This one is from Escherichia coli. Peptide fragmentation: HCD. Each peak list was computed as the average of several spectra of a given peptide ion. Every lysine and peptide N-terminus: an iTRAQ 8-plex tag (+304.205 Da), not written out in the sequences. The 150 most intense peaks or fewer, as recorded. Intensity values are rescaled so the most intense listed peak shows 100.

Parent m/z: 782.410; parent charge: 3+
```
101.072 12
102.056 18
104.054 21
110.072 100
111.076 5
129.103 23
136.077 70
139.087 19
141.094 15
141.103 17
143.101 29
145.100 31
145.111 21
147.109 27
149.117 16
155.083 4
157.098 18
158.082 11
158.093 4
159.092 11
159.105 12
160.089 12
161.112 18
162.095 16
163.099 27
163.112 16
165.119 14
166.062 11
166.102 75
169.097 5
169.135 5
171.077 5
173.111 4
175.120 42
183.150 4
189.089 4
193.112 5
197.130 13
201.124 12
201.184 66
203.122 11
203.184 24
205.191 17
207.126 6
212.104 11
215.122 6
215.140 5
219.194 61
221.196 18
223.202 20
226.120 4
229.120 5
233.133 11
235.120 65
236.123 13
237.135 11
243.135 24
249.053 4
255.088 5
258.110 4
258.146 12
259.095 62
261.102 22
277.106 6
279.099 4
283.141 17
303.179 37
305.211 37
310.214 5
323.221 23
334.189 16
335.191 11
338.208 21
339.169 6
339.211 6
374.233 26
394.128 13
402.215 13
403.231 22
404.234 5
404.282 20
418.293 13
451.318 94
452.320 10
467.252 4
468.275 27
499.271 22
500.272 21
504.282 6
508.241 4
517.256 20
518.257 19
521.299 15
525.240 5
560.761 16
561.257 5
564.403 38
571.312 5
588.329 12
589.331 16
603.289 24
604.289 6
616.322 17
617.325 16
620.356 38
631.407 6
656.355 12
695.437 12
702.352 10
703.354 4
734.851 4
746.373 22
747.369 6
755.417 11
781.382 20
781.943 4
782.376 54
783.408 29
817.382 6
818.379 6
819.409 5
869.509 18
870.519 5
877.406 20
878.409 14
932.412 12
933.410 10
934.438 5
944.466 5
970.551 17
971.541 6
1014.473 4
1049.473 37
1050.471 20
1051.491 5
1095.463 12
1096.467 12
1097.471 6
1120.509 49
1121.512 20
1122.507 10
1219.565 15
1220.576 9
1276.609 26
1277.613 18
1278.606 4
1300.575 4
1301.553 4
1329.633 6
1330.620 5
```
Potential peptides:
1. YSTYDDAVGVTSSMLK (99%)
Chemical formula: C89[13C]14H165N23[15N]2O34S; Share of listed intensity explained: 24%; Backbone bonds with an ion: 13 of 15; Protein match: Uncharacterized fimbrial-like protein YehD (yehD, P33343)
Annotation:
y1+ 451.318
Y immonium 136.077
b7+ 1120.509
y2+ 564.403
intact tag 305.211
b6+ 1049.473
b1+ 468.275
b9+ 1276.609
M immonium 104.054
b6+ isotope 1050.471
b7+ isotope 1121.512
y5+ 869.509
b9+ isotope 1277.613
y6+ 970.551
b8+ 1219.565
YDD internal 394.128
GVT internal 258.146
b3+ 656.355
y3+ 695.437
y1+ isotope 452.320
b7+ 2nd isotope 1122.507
b8+ isotope 1220.576
y6+ isotope 971.541
b4+ 819.409
b5+ 934.438
y5+ isotope 870.519
b6+ 2nd isotope 1051.491
b9+ 2nd isotope 1278.606